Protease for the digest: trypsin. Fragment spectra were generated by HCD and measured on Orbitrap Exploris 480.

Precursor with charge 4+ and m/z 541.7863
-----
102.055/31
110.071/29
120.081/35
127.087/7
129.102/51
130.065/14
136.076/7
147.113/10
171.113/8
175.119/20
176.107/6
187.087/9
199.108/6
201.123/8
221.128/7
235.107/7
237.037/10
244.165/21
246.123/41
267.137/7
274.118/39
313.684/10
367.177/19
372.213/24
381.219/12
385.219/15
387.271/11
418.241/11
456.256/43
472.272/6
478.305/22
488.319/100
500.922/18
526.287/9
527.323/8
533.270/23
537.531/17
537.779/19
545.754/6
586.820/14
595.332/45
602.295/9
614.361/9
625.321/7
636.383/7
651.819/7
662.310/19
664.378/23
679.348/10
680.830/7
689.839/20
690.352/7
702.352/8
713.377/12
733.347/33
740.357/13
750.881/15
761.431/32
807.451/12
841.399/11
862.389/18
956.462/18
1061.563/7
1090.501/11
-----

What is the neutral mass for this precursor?
A neutral mass of 2163.116 Da follows from (m/z − 1.00728) × 4.

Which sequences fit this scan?
* KGEVIHPTVIDIEAEDKDR | 99%

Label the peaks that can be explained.
ion	m/z
y1+	175.12
y3+	418.24
y4+	533.27
y4++	267.14
y5+	662.31
y6+	733.35
y6++	367.18
y7+	862.39
y9+	1090.50
y9++	545.75
y10++	602.30
y12++	702.35
y13++	750.88
y13+++	500.92
y18+++	679.35
b5+	527.32
b6+	664.38
b7+	761.43
b7++	381.22
b11++	595.33
b4-NH3++	199.11
b7-H2O++	372.21
b9-H2O++	472.27
b11-NH3++	586.82
a6+	636.38
p-NH3++++	537.53
int. TV	201.12
int. PTVID	526.29
immonium E	102.06
immonium H	110.07
p-NH3++++ iso1	537.78

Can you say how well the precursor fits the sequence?
Error in ppm: -0.5 (calculated m/z 541.7866).